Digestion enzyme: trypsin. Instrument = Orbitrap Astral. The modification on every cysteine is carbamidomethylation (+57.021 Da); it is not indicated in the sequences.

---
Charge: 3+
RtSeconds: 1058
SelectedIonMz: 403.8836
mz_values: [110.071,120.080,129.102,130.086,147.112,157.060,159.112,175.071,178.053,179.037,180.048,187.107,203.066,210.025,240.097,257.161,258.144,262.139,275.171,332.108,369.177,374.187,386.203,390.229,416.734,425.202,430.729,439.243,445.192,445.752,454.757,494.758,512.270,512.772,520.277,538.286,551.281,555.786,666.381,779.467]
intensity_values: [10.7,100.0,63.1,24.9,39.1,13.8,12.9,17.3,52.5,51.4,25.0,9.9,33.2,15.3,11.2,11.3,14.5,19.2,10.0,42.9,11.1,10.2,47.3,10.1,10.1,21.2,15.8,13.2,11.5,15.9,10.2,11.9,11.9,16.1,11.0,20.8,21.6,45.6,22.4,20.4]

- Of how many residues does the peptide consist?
  It contains 10 residues.

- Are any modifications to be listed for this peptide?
  Nope.

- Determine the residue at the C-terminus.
  K (lysine).

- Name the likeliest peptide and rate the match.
  1. VSDEIKIYDK (prob. 99%)

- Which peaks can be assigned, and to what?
  m/z 129.102: y1-H2O
m/z 130.086: y1-NH3
m/z 147.112: y1
m/z 159.112: a2
m/z 187.107: b2
m/z 262.139: y2
m/z 332.108: int(SDE)
m/z 425.202: y3
m/z 445.192: int(SDEI)
m/z 445.752: y7-H2O^2+
m/z 454.757: y7^2+
m/z 512.270: y8^2+
m/z 520.277: y4-H2O
m/z 538.286: y4
m/z 555.786: y9^2+
m/z 666.381: y5
m/z 779.467: y6

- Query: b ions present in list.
  b2.

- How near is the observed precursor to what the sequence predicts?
  Calc. m/z 403.8836, error +0.1 ppm.

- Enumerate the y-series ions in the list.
  y1, y2, y3, y4, y5, y6, y7, y8 and y9.

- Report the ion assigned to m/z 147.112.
  Assignment for m/z 147.112: y1, i.e. the last residue (K), charge 1+.